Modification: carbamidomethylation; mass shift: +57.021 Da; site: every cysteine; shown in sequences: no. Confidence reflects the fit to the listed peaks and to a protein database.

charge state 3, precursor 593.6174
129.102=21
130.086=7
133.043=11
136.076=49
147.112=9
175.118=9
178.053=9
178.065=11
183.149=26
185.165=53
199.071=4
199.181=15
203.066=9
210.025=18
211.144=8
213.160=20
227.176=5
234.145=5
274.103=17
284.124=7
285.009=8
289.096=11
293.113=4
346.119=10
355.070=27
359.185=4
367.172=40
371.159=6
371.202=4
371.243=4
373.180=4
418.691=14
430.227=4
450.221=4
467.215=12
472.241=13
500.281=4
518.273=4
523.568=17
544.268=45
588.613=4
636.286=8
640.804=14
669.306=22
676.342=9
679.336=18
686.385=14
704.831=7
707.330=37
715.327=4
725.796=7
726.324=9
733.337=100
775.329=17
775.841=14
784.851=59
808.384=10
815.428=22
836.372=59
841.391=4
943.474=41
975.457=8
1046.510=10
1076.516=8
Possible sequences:
* RAMANYEPIPGESSEK | confident, 99%
Modified residues: none
Elemental formula: C75H119N21O27S
Mass error: -0.1 ppm
Explained intensity: 55%
Bonds covered: 10 of 15
Protein's organism: Dictyostelium discoideum
Neutral mass: 1777.830 Da
Ion assignments:
129.102=21 <y1-H2O+>
130.086=7 <y1-NH3+>
133.043=11 <?>
136.076=49 <Y immonium>
147.112=9 <y1+>
175.118=9 <?>
178.053=9 <?>
178.065=11 <?>
183.149=26 <int. PI-CO>
185.165=53 <?>
199.071=4 <?>
199.181=15 <?>
203.066=9 <?>
210.025=18 <?>
211.144=8 <int. PI>
213.160=20 <?>
227.176=5 <?>
234.145=5 <?>
274.103=17 <int. GES>
284.124=7 <int. PGE>
285.009=8 <?>
289.096=11 <?>
293.113=4 <int. YE>
346.119=10 <?>
355.070=27 <?>
359.185=4 <b3+>
367.172=40 <y7++>
371.159=6 <int. PGES>
371.202=4 <?>
371.243=4 <?>
373.180=4 <?>
418.691=14 <b7++>
430.227=4 <b4+>
450.221=4 <y4+>
467.215=12 <b8++>
472.241=13 <y9++>
500.281=4 <?>
518.273=4 <?>
523.568=17 <?>
544.268=45 <b5+>
588.613=4 <?>
636.286=8 <y6+>
640.804=14 <?>
669.306=22 <?>
676.342=9 <?>
679.336=18 <a6+>
686.385=14 <?>
704.831=7 <?>
707.330=37 <b6+>
715.327=4 <y7-H2O+>
725.796=7 <?>
726.324=9 <?>
733.337=100 <y7+>
775.329=17 <?>
775.841=14 <?>
784.851=59 <?>
808.384=10 <a7+>
815.428=22 <?>
836.372=59 <b7+>
841.391=4 <?>
943.474=41 <y9+>
975.457=8 <?>
1046.510=10 <b9+>
1076.516=8 <?>

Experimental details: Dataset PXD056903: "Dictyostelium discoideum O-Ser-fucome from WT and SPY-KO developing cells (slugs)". Organism(s): Dictyostelium discoideum. Anti-FOS antibody bead immunoprecipitation from CHAPS lysate, elution with methylfucoside in urea, reduction, alkylation, LysC/trypsin digestion, C18 cleanup; nanoLC 75 min gradient, Q Exactive Plus, stepped HCD, top 20. Recorded for this sample: strain: AX3; genotype: wild type; treatment: immunoprecipitation with anti-O-Ser-fucose antibody; extract: anti-FOS immunoprecipitate. Digestion: trypsin. The measurements used Q Exactive Plus as the mass spectrometer and HCD for fragmentation.